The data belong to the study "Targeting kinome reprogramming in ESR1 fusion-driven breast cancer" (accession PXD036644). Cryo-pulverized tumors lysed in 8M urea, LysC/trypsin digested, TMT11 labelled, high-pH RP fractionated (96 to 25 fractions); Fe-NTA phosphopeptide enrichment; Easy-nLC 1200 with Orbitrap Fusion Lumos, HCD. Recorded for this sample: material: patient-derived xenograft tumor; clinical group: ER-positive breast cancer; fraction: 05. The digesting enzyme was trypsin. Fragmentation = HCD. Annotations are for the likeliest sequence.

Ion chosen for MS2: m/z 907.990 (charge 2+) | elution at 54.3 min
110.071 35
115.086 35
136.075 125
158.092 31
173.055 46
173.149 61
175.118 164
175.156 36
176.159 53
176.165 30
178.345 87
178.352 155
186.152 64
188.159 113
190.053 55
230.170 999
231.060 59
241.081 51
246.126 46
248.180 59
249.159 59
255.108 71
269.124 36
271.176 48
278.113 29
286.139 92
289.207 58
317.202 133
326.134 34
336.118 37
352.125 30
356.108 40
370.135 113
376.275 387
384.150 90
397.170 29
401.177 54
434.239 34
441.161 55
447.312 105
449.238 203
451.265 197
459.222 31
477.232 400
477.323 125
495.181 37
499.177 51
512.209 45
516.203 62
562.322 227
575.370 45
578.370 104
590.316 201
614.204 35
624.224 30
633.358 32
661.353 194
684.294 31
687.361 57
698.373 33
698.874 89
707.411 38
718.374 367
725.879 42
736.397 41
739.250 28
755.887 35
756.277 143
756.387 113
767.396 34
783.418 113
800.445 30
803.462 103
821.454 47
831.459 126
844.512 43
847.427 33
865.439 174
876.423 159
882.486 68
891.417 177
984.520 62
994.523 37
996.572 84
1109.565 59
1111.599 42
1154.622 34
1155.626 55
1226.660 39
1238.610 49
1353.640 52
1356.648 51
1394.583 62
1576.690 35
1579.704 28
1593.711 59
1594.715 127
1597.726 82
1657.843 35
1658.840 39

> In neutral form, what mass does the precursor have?
Neutral mass: 1813.965 Da; formula: (m/z − 1.00728) × 2.

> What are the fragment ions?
{"y_1": 376.275, "y_2": 477.323, "y_3": 578.370, "y_4": 707.411, "y_5": 821.454, "y_6": 984.520, "y_8": 1154.622, "b_1": 317.202, "b_2": 477.232, "b_3": 590.316, "b_4": 661.353, "b_5": 718.374, "b_6": 831.459, "b_7": 994.523, "b_2-H2O": 459.222, "a_1": 289.207, "a_2": 449.238, "a_3": 562.322, "a_4": 633.358, "a_6": 803.462, "imm(Y)": 136.075, "whole tag": 230.170}

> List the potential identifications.
1. [TMT6plex]-SC[Carbamidomethyl]IAGIYNETTK[TMT6plex] | 0.99

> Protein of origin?
Desmoplakin (DSP, P15924, Homo sapiens), residues 2258 to 2269; it is shared, with other genes numbering 1.